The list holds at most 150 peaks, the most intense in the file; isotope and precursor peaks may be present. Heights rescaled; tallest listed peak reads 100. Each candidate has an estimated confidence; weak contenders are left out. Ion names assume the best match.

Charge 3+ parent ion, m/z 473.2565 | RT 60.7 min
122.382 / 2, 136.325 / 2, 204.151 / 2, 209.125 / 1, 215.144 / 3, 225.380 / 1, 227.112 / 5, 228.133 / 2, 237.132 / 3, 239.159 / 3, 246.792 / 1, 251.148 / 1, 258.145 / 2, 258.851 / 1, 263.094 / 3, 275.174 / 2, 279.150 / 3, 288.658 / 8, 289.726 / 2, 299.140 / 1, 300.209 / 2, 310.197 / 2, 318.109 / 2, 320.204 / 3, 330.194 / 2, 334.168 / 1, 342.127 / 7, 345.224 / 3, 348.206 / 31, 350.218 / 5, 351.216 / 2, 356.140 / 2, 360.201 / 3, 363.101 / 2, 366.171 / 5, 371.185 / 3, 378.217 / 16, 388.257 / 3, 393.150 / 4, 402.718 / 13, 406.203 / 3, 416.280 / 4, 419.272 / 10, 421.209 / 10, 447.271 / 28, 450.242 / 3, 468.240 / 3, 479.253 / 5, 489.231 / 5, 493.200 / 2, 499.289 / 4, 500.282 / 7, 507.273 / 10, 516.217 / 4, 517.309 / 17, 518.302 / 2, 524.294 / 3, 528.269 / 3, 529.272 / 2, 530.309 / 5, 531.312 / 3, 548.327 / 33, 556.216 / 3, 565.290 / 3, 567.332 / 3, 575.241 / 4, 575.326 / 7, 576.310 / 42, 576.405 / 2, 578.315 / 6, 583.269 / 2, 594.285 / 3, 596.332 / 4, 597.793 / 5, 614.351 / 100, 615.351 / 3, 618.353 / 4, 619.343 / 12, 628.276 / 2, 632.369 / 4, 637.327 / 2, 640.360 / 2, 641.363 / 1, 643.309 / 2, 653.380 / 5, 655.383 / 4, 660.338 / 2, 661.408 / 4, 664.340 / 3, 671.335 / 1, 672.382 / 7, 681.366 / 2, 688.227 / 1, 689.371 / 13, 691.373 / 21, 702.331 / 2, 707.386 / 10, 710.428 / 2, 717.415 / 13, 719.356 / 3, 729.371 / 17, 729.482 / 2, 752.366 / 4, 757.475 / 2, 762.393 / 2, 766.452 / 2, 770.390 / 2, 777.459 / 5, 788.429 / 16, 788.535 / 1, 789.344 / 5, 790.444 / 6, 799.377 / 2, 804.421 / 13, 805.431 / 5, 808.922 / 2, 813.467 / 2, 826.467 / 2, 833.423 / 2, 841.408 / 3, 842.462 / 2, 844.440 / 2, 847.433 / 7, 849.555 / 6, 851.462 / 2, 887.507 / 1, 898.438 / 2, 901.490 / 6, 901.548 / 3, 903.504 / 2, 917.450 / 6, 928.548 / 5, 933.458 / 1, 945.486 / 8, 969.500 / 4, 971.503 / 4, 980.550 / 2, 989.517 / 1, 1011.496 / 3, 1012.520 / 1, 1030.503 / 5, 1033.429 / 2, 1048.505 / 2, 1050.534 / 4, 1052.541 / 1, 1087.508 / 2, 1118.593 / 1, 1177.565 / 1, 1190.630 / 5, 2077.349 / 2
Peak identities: y2-17 at 258.145; y2 at 275.174; b5^2 at 288.658; a3 at 320.204; b3-18 at 330.194; int. DPE at 342.127; b3 at 348.206; int. LHV at 350.218; y3 at 388.257; b7^2 at 402.718; b4 at 447.271; y4-18 at 499.289; b5 at 576.310; y5-18 at 596.332; y5 at 614.351; y5 13C at 615.351; y6 at 729.371; b7 at 804.421; b7 13C at 805.431; y7 at 842.462; b8 at 901.490; y8 at 971.503; b9-18 at 1012.520; b9 at 1030.503; y9-18 at 1052.541
ID: PLHVEIDPEIQK (secure)
PTMs: none
Chemical formula: C64H104N16O20
Explained intensity: 38%
Backbone bonds with an ion: 8 of 11
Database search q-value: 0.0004
Protein match: Keratin, type II cytoskeletal 4 (KRT4, P19013)
Taxon: Homo sapiens
Neutral mass: 1416.748 Da
Termini: one end was not made by the enzyme

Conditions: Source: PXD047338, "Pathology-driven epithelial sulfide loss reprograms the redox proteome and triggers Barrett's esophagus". This sample is of Homo sapiens origin. Recorded for this sample: material: esophageal biopsy. The sample was digested using trypsin. Data acquired on timsTOF Pro 2.